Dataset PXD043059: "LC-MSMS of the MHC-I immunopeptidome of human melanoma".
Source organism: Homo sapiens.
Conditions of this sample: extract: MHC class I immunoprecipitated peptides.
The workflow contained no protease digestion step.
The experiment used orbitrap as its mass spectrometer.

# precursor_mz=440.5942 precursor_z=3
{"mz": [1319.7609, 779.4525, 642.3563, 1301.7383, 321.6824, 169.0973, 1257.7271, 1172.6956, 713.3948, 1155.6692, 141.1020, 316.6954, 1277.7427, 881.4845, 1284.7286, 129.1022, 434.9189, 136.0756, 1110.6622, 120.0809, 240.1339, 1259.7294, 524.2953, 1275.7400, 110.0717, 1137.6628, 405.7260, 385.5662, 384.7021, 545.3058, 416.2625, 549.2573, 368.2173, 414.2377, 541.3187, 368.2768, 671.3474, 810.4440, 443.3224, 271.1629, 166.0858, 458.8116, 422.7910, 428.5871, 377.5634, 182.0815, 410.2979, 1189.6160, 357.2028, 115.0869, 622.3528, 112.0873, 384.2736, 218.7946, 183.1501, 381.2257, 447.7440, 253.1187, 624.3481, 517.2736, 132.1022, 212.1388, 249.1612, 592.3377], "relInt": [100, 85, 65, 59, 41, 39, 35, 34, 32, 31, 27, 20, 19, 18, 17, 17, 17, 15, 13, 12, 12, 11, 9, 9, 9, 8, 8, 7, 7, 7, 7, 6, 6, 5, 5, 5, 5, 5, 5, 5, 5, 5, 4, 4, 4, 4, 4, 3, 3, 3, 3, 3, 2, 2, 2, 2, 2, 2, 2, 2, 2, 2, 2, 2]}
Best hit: RLRDTRRLSF
Est. probability: 0.99
Calculated monoisotopic mass: 1318.7582 Da | Mass error: +1.9 ppm | Bonds covered: 5 of 9 | Protein match: Glutamine--tRNA ligase (QARS1, P47897)
What each peak is: 166.09 (y1); 253.12 (y2); 779.45 (y6); 447.74 (y7^2+); 541.32 (b4); 271.16 (b4^2+); 642.36 (b5); 321.68 (b5^2+); 381.23 (y6-H2O^2+); 517.27 (y8-NH3^2+); 524.30 (b4-NH3); 624.35 (b5-H2O); 1137.66 (b9-NH3); 434.92 (precursor-NH3^3+); 1319.76 (precursor); 112.09 (imm R-NH3); 120.08 (imm F)